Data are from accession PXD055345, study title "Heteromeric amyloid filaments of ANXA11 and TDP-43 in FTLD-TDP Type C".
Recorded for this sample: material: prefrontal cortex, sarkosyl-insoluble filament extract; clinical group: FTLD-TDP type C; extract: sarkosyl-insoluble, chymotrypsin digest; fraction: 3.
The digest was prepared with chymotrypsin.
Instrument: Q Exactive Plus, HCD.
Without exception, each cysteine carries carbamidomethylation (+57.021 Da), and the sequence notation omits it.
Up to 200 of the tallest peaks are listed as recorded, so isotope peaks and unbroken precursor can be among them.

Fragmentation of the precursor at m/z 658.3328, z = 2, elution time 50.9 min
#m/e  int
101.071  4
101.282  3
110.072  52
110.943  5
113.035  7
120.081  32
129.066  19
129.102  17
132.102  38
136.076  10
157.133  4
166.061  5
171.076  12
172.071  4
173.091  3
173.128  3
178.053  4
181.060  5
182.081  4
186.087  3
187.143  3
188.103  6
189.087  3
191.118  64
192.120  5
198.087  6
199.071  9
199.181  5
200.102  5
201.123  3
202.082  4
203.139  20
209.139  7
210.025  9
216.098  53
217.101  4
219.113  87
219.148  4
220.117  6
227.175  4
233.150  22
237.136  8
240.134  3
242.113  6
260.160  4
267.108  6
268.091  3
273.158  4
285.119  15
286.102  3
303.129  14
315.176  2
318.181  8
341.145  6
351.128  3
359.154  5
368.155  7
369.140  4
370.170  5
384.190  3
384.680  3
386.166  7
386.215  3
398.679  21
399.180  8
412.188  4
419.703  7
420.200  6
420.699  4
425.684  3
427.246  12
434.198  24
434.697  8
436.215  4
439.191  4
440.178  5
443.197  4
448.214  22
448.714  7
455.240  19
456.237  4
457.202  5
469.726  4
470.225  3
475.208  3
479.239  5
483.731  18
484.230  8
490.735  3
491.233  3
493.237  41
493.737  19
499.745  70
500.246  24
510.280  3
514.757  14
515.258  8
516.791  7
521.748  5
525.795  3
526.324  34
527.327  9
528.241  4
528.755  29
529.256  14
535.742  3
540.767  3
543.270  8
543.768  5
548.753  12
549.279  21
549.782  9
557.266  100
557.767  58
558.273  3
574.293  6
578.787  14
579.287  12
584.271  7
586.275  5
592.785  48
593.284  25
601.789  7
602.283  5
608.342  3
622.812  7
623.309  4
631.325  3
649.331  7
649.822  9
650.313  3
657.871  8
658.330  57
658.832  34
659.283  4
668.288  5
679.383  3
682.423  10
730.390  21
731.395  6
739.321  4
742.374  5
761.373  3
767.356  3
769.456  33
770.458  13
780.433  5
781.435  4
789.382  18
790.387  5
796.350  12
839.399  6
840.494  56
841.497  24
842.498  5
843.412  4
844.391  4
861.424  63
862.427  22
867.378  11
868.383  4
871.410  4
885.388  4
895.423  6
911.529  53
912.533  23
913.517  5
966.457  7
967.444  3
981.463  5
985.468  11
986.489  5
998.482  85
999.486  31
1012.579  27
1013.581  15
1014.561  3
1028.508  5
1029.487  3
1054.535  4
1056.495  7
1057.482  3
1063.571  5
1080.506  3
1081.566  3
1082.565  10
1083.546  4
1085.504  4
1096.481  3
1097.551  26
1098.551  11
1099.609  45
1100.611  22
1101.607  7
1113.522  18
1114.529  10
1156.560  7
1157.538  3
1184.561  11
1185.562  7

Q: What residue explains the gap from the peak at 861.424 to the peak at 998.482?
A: The separation is 137.058, consistent with histidine (H) at residue mass 137.059.

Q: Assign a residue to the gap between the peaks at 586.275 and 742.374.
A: Spacing 156.099 -> arginine (R), residue mass 156.101.

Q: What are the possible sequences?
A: AFVHMRENAGAL, 0.99

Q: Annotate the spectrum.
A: 557.266 is b10^2 | 219.113 is b2 | 998.482 is y9 | 499.745 is y9^2 | 191.118 is a2 | 861.424 is y8 | 557.767 is b10^2 iso1 | 658.330 is prec^2 | 110.072 is immonium H | 592.785 is b11^2 | 493.237 is b8^2 | 132.102 is y1 | 658.832 is prec^2 iso1 | 120.081 is immonium F | 999.486 is y9 iso1 | 528.755 is b9^2 | 1097.551 is y10 | 593.284 is b11^2 iso1 | 500.246 is y9^2 iso1 | 862.427 is y8 iso1 | 730.390 is y7 | 549.279 is y10^2 | 203.139 is y2 | 493.737 is b8^2 iso1 | 455.240 is b4 | 129.066 is int. AG | 1113.522 is b10 | 529.256 is b9^2 iso1 | 548.753 is b10-NH3^2 | 427.246 is a4 | 985.468 is b8 | 1184.561 is b11 | 1098.551 is y10 iso1 | 1114.529 is b10 iso1 | 649.822 is prec-NH3^2 | 549.782 is y10^2 iso1 | 237.136 is int. VH | 318.181 is b3 | 209.139 is int. VH-CO | 649.331 is prec-H2O^2 | 1056.495 is b9 | 622.812 is y11^2 | 1156.560 is a11 | 584.271 is b11-NH3^2 | 1185.562 is b11 iso1 | 220.117 is b2 iso1 | 731.395 is y7 iso1 | 1028.508 is a9 | 981.463 is y9-NH3 | 200.102 is int. AGA | 192.120 is a2 iso1 | 586.275 is b5 | 742.374 is b6 | 260.160 is y3 | 101.071 is int. AG-CO | 623.309 is y11^2 iso1 | 843.412 is y8-H2O | 436.215 is b7^2 | 844.391 is y8-NH3 | 558.273 is b10^2 iso2 | 490.735 is y9-H2O^2 | 491.233 is y9-H2O^2 iso1 | 186.087 is int. NA | 540.767 is y10-NH3^2

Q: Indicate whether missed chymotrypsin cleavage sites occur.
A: Uncut after F2; total 1.

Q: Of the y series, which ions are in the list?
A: y1, y2, y3, y7, y8, y9, y10 and y11.

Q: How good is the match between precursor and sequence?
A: Since the calculated m/z is 658.3324, the error works out to +0.6 ppm.

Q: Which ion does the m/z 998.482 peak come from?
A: The identity of the m/z 998.482 peak is y9: the last 9 residues (HMRENAGAL), charge 1+.